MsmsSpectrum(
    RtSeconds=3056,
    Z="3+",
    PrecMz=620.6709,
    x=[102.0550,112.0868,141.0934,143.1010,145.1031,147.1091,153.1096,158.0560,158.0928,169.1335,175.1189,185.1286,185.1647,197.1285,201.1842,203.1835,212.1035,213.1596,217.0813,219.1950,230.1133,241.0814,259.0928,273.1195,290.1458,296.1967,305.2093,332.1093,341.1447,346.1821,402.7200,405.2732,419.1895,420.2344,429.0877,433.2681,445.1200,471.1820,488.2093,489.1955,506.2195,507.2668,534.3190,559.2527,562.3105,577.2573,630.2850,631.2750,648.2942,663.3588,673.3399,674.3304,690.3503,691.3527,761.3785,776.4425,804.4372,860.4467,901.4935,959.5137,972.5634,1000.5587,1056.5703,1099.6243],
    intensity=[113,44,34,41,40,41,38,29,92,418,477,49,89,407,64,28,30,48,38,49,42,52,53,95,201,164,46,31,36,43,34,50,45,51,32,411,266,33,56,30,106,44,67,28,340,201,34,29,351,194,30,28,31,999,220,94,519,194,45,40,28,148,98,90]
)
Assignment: (itraq8)-QEEIPVVIAASEDR
Confidence: 99%
Monoisotopic mass: 1858.9943 Da; Mass error: -1.8 ppm; Bonds covered: 13 of 13; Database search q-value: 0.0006; From protein: Glycosyltransferase 8 domain-containing protein 1 (Glt8d1, Q6AYF6); Protein positions: 63-76; Precursor neutral mass: 1858.991 Da
Fragment assignments: 175.1189 [y(1)]; 290.1458 [y(2)]; 419.1895 [y(3)]; 506.2195 [y(4)]; 577.2573 [y(5)]; 648.2942 [y(6)]; 761.3785 [y(7)]; 860.4467 [y(8)]; 959.5137 [y(9)]; 1056.5703 [y(10)]; 433.2681 [b(1)]; 562.3105 [b(2)]; 691.3527 [b(3)]; 804.4372 [b(4)]; 901.4935 [b(5)]; 1000.5587 [b(6)]; 1099.6243 [b(7)]; 158.0928 [y(1)-NH3]; 273.1195 [y(2)-NH3]; 488.2093 [y(4)-H2O]; 489.1955 [y(4)-NH3]; 630.2850 [y(6)-H2O]; 673.3399 [b(3)-H2O]; 674.3304 [b(3)-NH3]; 405.2732 [a(1)]; 534.3190 [a(2)]; 663.3588 [a(3)]; 776.4425 [a(4)]; 972.5634 [a(6)]; 169.1335 [internal-PV-CO]; 185.1286 [internal-IA]; 185.1647 [internal-VI-CO]; 197.1285 [internal-PV]; 212.1035 [internal-AAS-H2O]; 213.1596 [internal-VI]; 217.0813 [internal-SE]; 230.1133 [internal-AAS]; 241.0814 [internal-EE-H2O]; 259.0928 [internal-EE]; 296.1967 [internal-PVV]; 332.1093 [internal-SED]; 102.0550 [imm E]; 112.0868 [imm R-NH3]; 305.2093 [whole tag]

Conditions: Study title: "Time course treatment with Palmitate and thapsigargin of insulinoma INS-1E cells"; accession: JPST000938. The specimen is from Rattus rattus. Conditions of this sample: material: INS-1E insulinoma cells; strain: INS-1E. The proteins underwent trypsin digestion. For these measurements the instrument was LTQ Orbitrap Velos and fragmentation was done by HCD.